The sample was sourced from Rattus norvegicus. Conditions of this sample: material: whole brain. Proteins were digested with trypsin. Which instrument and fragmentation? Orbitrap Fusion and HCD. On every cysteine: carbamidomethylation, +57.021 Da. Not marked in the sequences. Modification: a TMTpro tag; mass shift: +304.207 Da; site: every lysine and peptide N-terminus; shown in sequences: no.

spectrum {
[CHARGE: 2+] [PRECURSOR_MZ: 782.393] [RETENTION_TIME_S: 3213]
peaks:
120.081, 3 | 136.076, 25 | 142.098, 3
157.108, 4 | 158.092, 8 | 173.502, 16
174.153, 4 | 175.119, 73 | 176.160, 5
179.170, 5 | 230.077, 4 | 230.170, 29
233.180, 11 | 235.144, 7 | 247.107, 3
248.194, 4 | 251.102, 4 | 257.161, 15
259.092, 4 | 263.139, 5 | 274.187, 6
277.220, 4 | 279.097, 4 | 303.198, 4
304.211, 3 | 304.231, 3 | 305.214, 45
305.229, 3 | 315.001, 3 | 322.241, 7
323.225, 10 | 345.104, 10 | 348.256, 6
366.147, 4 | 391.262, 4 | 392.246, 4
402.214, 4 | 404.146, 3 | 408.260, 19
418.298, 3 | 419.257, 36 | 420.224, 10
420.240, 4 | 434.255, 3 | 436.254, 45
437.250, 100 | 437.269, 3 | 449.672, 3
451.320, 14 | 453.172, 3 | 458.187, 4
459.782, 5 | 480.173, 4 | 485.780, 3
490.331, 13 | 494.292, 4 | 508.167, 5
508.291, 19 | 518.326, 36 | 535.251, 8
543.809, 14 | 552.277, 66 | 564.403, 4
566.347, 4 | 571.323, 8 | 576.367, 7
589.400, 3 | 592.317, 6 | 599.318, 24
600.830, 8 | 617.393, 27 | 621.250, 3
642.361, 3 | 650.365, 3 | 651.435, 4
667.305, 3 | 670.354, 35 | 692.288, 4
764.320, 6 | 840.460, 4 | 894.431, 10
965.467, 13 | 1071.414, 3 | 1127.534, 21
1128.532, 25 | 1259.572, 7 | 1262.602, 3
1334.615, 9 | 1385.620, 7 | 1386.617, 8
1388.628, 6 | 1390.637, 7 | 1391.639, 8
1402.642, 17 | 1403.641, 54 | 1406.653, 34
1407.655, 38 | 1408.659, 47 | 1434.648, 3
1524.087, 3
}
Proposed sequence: MYAIGGDDYVR - 0.99
Modified residues: only the fixed ones | Monoisotopic mass: 1562.7724 Da | Taxon: Rattus norvegicus | Observed mass: 1562.771 Da | Order not shown by the fragments: I4-G5
Ions assigned: 175.119 (y1), 274.187 (y2), 437.250 (y3), 552.277 (y4), 667.305 (y5), 894.431 (y8), 965.467 (y9), 1128.532 (y10), 436.254 (b1), 599.318 (b2), 670.354 (b3), 840.460 (b5), 1127.534 (b8), 157.108 (y1-H2O), 158.092 (y1-NH3), 257.161 (y2-NH3), 420.224 (y3-NH3), 535.251 (y4-NH3), 764.320 (y7-NH3), 408.260 (a1), 571.323 (a2), 642.361 (a3), 230.077 (int(GGD)), 235.144 (int(YV-CO)), 251.102 (int(DY-CO)), 263.139 (int(YV)), 279.097 (int(DY)), 345.104 (int(GGDD)), 136.076 (imm Y), 305.214 (cleaved tag)